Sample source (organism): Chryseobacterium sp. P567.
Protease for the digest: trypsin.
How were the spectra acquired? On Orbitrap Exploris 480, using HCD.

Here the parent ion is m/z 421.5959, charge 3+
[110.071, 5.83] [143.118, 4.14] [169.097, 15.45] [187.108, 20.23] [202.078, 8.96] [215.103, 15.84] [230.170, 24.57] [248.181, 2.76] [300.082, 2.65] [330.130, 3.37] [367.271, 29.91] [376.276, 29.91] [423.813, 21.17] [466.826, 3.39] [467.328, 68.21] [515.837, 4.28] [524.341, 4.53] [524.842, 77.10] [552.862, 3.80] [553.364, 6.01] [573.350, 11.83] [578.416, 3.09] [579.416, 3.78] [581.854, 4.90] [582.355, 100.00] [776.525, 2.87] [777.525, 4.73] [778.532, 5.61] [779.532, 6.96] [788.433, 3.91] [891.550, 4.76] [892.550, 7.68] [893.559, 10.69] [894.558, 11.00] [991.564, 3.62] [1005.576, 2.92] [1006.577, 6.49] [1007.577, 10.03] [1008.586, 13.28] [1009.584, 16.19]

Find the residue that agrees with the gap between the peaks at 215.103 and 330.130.
Here the gap is 115.027, a match for aspartate (D) with its residue mass of 115.027.

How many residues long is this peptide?
Residues: 7.

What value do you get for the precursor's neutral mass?
In daltons, 1261.766, from (m/z − 1.00728) × 3.

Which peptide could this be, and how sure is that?
VDDSLK[+229.1629]K[+229.1629] [very high, 99%]

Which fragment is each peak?
187.108 is a2, 215.103 is b2, 230.170 is whole tag, 330.130 is b3, 367.271 is y2 2+, 376.276 is y1, 423.813 is y3 2+, 467.328 is y4 2+, 515.837 is y5-H2O 2+, 524.842 is y5 2+, 573.350 is y6-H2O 2+, 582.355 is y6 2+